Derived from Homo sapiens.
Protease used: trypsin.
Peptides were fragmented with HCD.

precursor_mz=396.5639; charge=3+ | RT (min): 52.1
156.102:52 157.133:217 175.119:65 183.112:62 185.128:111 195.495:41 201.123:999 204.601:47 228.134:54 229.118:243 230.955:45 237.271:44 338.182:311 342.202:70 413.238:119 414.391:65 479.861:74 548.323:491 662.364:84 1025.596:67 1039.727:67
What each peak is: 157.13 int IA-CO, 175.12 y1, 185.13 int IA, 201.12 a2, 228.13 int LN, 229.12 b2, 338.18 y2, 342.20 b3, 413.24 b4, 548.32 y4, 662.36 y5
Best hit: DIIALNPLYR
Match confidence: very strong
Alternatives: none close
Monoisotopic mass: 1186.6710 Da; Mass error: -1.0 ppm; Matched intensity: 83%; Protein match: Lon protease homolog, mitochondrial (LONP1, P36776); Position in protein: 302-311; Neutral mass: 1186.670 Da